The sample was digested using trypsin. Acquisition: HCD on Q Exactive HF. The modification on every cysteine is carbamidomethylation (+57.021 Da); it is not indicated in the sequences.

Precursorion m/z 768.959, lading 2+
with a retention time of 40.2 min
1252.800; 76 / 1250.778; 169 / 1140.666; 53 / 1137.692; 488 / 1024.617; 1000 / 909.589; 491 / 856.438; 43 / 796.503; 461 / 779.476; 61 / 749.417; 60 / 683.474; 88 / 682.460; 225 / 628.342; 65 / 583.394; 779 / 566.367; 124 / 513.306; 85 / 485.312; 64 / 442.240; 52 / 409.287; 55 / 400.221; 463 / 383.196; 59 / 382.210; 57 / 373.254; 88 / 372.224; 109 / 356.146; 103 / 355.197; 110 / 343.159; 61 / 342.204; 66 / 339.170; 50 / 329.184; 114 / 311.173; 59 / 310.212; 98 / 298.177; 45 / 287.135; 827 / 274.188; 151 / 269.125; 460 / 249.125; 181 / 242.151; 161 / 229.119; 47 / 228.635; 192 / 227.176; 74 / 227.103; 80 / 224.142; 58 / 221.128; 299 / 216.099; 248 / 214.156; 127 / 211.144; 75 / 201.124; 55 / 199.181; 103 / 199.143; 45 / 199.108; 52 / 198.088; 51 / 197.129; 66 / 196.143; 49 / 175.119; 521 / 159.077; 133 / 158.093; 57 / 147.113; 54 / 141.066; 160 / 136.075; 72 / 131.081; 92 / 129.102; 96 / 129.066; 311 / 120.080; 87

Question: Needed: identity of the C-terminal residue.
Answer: R = arginine.

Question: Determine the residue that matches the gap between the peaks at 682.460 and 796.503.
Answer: Gap of 114.043 observed, consistent with residue mass 114.043 for asparagine (N).

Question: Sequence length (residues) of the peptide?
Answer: Number of residues: 14.

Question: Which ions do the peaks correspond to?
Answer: 175.119 y1 +R, 274.188 y2 +V, 373.254 y3 +V, 583.394 y5 +PI, 682.460 y6 +V, 796.503 y7 +N, 909.589 y8 +L, 1024.617 y9 +D, 1137.692 y10 +I, 1250.778 y11 +L, 159.077 b2 +AS, 287.135 b3 +Q, 400.221 b4 +L, 513.306 b5 +I, 158.093 y1-NH3, 566.367 y5-NH3, 779.476 y7-NH3, 141.066 b2-H2O, 269.125 b3-H2O, 382.210 b4-H2O, 383.196 b4-NH3, 131.081 a2, 372.224 a4, 485.312 a5, 197.129 int VP, 198.088 int SQ-H2O, 199.143 int VV, 199.181 int LI-CO, 201.124 int ID-CO, 211.144 int PI, 214.156 int QL-CO, 216.099 int SQ, 227.176 int LI, 229.119 int ID, 242.151 int QL, 310.212 int VPI, 311.173 int NVP, 329.184 int SQL, 342.204 int LID, 343.159 int DLN

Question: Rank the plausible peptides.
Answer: ASQLIDLNVPIVVR (confident)

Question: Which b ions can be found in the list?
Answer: b2, b3, b4 and b5.